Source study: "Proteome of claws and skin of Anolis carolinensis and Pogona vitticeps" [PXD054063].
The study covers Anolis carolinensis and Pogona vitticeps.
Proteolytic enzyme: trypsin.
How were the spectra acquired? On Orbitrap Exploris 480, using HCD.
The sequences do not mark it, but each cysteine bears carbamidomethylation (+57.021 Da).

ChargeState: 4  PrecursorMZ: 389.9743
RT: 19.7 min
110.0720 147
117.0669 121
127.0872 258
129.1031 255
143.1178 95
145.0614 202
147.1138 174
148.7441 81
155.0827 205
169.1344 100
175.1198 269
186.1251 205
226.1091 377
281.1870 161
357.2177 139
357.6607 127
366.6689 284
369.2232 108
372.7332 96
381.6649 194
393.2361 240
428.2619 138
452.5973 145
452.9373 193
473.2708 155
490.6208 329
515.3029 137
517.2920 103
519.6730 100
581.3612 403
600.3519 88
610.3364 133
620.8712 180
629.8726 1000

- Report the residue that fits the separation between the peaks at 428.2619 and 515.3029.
  Difference 87.0410, in line with serine (S) (residue mass 87.0320).

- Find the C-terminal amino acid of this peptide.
  R (arginine).

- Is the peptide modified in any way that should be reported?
  No.

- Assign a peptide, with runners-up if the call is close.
  SGGPPPKRPAPSGPVR
Est. probability: 99%
Other possibilities: nothing close

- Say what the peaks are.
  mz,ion
117.0669,a2
127.0872,internal GP-CO
145.0614,b2
155.0827,internal GP
175.1198,y1
186.1251,y3^2
428.2619,y4
452.5973,y13^3
473.2708,b10^2
490.6208,y15^3
515.3029,y5
620.8712,y12-H2O^2
629.8726,y12^2